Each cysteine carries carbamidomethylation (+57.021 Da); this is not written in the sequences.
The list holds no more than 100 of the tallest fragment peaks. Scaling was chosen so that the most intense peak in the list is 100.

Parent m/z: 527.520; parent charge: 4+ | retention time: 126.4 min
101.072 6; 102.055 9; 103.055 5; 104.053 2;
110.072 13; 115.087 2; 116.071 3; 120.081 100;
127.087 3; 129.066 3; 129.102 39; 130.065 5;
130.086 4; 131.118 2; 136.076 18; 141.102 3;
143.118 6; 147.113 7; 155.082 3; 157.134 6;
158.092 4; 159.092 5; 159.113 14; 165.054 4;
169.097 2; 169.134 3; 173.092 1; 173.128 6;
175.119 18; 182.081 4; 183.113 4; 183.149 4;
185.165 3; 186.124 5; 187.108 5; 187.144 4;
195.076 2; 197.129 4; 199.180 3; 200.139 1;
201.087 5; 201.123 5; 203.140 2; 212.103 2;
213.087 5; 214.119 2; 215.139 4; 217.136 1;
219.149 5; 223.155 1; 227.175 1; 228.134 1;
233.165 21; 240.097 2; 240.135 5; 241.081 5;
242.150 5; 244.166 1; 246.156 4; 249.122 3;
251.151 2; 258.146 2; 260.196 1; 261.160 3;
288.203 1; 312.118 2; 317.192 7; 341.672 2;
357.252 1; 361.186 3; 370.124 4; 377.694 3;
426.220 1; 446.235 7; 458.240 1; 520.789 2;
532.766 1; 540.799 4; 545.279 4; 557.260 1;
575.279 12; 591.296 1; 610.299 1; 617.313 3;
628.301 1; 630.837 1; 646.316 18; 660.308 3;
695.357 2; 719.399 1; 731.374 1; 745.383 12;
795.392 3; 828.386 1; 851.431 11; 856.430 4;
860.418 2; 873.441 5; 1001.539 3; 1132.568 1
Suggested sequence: FLQEEAEKMKQVAEEAAR
Match probability: 0.99
Could also be: none close
Modified residues: none
Chemical formula: C90H147N25O31S
Theoretical neutral mass: 2106.0416 Da
Share of listed intensity explained: 46%
Species: Homo sapiens
Measured neutral mass: 2106.051 Da
Residues the ladder does not order: F1-L2, Q3-A6
Annotated peaks: imm. Q (101.072) | imm. E (102.055) | imm. M (104.053) | imm. F (120.081) | y1-NH3 (158.092) | internal-EA-CO (173.092) | y1 (175.119) | internal-QV-CO (200.139) | internal-EA (201.087) | internal-QV (228.134) | a2 (233.165) | internal-EK-H2O (240.135) | internal-LQ (242.150) | y2 (246.156) | internal-EK (258.146) | b2 (261.160) | y3 (317.192) | y4 (446.235) | y5 (575.279) | y6-H2O (628.301) | y11²⁺ (630.837) | y6 (646.316) | y12²⁺ (695.357) | b12²⁺ (731.374) | y7 (745.383) | y8 (873.441) | y9 (1001.539) | y10 (1132.568)

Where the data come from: The specimen is from Homo sapiens. Recorded for this sample: material: primary fibroblasts; treatment: untreated control; extract: cytoplasmic fraction; method: LC-MS/MS data-dependent, Q Exactive, label-free. The sample was digested using trypsin. Fragmentation used: HCD.